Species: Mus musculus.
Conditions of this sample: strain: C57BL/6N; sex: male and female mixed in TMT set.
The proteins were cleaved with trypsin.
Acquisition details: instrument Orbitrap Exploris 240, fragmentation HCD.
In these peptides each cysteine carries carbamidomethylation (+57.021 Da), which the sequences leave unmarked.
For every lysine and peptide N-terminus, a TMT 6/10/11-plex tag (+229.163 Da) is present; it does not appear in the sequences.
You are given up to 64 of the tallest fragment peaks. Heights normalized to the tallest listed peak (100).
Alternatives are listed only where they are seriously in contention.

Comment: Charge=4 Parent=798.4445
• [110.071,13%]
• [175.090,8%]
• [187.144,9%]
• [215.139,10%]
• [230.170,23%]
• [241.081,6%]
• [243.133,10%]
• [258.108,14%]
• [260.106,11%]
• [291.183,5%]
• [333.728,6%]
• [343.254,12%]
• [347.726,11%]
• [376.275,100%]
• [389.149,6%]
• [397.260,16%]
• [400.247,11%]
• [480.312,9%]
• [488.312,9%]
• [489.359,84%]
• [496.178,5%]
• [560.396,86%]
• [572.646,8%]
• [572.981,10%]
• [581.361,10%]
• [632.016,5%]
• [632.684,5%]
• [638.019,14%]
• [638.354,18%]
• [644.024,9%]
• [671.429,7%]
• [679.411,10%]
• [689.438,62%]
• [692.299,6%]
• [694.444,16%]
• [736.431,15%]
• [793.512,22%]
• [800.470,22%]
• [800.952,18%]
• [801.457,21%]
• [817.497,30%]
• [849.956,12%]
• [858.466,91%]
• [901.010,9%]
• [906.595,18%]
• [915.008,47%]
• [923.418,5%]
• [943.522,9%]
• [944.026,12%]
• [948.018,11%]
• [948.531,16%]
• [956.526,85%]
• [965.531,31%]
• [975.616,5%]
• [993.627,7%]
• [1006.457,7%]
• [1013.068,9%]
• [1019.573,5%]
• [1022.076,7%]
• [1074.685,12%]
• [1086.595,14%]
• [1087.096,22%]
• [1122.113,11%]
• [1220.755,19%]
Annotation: imm H (110.071), internal TI-CO (187.144), internal TI (215.139), intact tag (230.170), internal LE (243.133), internal QE (258.108), internal MQ (260.106), b3++ (291.183), b1+ (343.254), b4++ (347.726), y1+ (376.275), internal MQE (389.149), b5++ (397.260), y5-H2O++ (400.247), b2+ (480.312), b7-H2O++ (488.312), y2+ (489.359), internal HNED (496.178), y3+ (560.396), b13+++ (572.646), b13+++ isotope (572.981), b3+ (581.361), b15+++ (644.024), y4-H2O+ (671.429), b10++ (679.411), y4+ (689.438), b4+ (694.444), b11++ (736.431), b5+ (793.512), y5-NH3+ (800.470), b12++ (800.952), b12++ isotope (801.457), y5+ (817.497), b13-NH3++ (849.956), b13++ (858.466), b6+ (906.595), b14++ (915.008), y6+ (948.531), b15-H2O++ (956.526), b15++ (965.531), b7-H2O+ (975.616), b7+ (993.627), b16-H2O++ (1013.068), y7+ (1019.573), b16++ (1022.076), b8-H2O+ (1074.685), b17++ (1086.595), b17++ isotope (1087.096), b18++ (1122.113), b9+ (1220.755)
Candidates, best first:
#1 IHTIVISVQHNEDITLEAMQEALK, 99%
Modifications: only the fixed ones | Theoretical neutral mass: 3189.7473 Da | Precursor error: +0.5 ppm | Matched intensity: 90% | Bonds covered: 22 of 23 | Protein: S-adenosylmethionine synthase isoform type-1 (Mat1a, Q91X83) | Neutral mass: 3189.749 Da